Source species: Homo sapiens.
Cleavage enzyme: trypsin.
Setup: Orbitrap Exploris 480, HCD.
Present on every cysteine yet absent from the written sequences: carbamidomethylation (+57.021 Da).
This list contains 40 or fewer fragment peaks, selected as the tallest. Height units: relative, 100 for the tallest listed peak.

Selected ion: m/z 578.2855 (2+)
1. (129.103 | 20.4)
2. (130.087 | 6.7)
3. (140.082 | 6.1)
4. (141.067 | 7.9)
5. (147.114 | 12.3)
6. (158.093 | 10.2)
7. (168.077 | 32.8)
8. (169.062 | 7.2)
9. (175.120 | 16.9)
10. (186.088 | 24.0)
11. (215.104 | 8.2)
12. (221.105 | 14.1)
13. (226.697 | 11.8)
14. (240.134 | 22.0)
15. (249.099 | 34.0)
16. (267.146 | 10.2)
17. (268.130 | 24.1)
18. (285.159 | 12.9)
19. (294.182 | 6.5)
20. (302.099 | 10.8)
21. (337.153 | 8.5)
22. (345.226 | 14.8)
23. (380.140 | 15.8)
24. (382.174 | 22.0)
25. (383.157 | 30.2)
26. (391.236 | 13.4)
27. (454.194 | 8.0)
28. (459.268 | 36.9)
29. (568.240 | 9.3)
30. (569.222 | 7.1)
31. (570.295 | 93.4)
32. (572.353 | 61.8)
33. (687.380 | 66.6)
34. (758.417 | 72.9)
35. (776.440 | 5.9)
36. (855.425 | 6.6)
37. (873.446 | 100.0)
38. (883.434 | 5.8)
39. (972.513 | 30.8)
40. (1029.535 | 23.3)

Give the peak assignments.
147.11: y1+; 294.18: y2+; 391.24: y3+; 776.44: y7+; 249.10: b2+; 380.14: b3+; 129.10: y1-H2O+; 130.09: y1-NH3+; 758.42: y7-H2O+; 221.11: a2+

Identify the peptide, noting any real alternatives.
(pyro)-QHMVNATPFK, 99%

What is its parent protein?
Interferon-stimulated 20 kDa exonuclease-like 2 (ISG20L2, Q9H9L3), residues 235 to 244.

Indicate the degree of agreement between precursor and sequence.
The mass error is +1.9 ppm, as the calculated m/z is 578.2844.

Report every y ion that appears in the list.
y1, y2, y3 and y7.